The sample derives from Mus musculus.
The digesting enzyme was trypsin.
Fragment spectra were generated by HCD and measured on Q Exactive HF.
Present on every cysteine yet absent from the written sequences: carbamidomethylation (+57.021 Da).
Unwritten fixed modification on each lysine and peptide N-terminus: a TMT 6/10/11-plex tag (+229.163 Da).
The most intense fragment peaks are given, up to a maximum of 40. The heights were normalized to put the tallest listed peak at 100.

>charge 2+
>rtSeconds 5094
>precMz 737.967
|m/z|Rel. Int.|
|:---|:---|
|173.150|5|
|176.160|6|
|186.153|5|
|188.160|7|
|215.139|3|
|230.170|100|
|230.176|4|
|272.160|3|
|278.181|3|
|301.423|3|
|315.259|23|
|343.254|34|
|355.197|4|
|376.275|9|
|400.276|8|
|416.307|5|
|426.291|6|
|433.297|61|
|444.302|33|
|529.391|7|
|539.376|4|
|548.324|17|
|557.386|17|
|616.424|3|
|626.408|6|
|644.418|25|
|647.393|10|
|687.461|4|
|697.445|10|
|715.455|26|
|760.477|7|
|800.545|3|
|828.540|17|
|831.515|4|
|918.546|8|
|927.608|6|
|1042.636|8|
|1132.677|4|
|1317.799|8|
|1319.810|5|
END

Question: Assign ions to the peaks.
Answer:
376.28 y1
433.30 y2
548.32 y3
647.39 y4
760.48 y5
831.52 y6
918.55 y7
1132.68 y9
343.25 b1
444.30 b2
557.39 b3
644.42 b4
715.46 b5
828.54 b6
927.61 b7
1042.64 b8
426.29 b2-H2O
539.38 b3-H2O
626.41 b4-H2O
697.45 b5-H2O
315.26 a1
416.31 a2
529.39 a3
616.42 a4
687.46 a5
800.55 a6
215.14 int(TL)
272.16 int(LSA)
230.17 cleaved tag

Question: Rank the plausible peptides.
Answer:
#1 LTLSALVDGK 99%

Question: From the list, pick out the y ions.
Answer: y1, y2, y3, y4, y5, y6, y7 and y9.

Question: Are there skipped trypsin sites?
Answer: None present.